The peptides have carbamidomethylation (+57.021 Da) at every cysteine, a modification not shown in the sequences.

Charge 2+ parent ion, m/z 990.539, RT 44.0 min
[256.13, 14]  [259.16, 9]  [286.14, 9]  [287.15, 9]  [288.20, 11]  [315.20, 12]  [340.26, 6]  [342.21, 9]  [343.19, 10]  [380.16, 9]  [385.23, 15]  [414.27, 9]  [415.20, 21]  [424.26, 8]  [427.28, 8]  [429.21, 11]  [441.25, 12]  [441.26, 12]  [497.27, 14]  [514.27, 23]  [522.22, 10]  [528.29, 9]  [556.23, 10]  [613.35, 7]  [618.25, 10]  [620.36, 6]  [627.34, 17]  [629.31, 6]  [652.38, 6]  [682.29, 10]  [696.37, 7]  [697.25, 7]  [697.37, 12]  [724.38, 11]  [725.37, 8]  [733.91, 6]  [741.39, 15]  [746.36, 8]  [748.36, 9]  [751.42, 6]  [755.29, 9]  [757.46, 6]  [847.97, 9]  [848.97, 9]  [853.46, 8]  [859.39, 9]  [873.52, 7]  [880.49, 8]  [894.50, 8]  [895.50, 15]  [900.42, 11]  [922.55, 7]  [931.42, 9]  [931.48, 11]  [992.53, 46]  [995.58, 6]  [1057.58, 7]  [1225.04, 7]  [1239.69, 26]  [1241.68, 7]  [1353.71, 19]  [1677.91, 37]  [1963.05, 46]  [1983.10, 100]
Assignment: WVVELNPFTHQVELLR
Probability: 99%
Modifications: none
Calculated monoisotopic mass: 1979.0629 Da
Explained intensity: 25%
Backbone bonds with an ion: 8 of 15
Source protein: ABC-type polysaccharide/polyol phosphate export system, permease component (CCNA_00671, A0A0H3C603)
Measured neutral mass: 1979.063 Da
Residues the ladder does not order: W1-V2, P7-F8, T9-H10, Q11-L14, L15-R16
Fragment annotation: 288.20 is y2 | 757.46 is y6 | 995.58 is y8 | 1239.69 is y10 | 620.36 is y10^2+ | 1353.71 is y11 | 733.91 is y12^2+ | 847.97 is y14^2+ | 385.23 is b3 | 514.27 is b4 | 627.34 is b5 | 741.39 is b6 | 1677.91 is y14-NH3 | 724.38 is b6-NH3

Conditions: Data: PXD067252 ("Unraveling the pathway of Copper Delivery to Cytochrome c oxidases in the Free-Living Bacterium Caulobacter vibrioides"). The sample derives from Caulobacter vibrioides NA1000. Sample conditions: strain: NA1000; material: whole cells. The protein sample was treated with trypsin for digestion. For these measurements the instrument was timsTOF Pro.